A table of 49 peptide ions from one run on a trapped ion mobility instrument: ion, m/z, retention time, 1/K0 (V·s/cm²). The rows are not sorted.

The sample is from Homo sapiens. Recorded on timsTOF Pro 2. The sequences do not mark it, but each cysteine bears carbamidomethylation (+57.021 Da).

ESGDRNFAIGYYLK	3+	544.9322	30.0	0.784
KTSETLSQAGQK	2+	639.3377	6.0	0.895
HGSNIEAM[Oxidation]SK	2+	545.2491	4.8	0.831
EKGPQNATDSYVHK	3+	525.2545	7.7	0.771
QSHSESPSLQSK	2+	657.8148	6.3	0.905
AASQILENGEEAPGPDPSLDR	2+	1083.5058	24.5	1.187
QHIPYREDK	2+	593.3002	6.7	0.867
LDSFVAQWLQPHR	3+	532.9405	36.5	0.800
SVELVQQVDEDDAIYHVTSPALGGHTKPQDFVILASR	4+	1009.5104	35.7	1.129
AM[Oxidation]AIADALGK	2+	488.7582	17.7	0.803
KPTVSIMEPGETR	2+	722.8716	16.5	0.954
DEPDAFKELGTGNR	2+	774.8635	21.9	0.983
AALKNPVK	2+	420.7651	7.8	0.816
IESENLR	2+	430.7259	11.8	0.765
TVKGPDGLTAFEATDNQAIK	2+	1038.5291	26.5	1.145
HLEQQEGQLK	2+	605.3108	7.2	0.894
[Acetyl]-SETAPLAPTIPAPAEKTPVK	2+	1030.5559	29.1	1.182
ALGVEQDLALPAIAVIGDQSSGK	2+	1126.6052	41.5	1.221
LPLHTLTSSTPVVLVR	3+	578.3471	31.6	0.879
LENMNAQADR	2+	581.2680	9.1	0.849
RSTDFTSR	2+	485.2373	6.7	0.801
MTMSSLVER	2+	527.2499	23.5	0.835
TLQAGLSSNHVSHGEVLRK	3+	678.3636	11.9	0.912
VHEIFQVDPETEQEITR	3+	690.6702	28.2	0.867
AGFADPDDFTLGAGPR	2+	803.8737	33.0	1.015
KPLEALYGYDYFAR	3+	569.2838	32.6	0.833
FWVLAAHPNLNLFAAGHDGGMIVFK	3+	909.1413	41.6	1.127
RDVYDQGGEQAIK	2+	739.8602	10.8	0.951
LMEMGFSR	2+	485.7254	24.6	0.812
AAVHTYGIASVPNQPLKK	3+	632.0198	18.0	0.912
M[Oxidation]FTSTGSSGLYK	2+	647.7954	16.2	0.907
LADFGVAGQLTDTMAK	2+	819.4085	33.4	1.050
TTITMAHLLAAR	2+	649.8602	28.3	0.956
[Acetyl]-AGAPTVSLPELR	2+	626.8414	35.9	0.953
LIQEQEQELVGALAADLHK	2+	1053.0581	38.6	1.220
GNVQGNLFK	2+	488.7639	17.8	0.790
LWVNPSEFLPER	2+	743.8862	39.5	0.990
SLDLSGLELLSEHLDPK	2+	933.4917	41.4	1.189
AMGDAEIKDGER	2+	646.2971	9.3	0.934
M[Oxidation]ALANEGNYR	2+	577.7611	10.6	0.863
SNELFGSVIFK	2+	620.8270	36.7	0.892
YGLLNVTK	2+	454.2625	24.4	0.792
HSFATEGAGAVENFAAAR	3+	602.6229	25.7	0.898
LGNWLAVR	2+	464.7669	30.1	0.778
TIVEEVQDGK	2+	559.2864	15.6	0.847
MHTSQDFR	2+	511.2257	7.5	0.816
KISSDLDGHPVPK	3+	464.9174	10.8	0.797
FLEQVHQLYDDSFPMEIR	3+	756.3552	37.3	0.883
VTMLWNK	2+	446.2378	24.9	0.757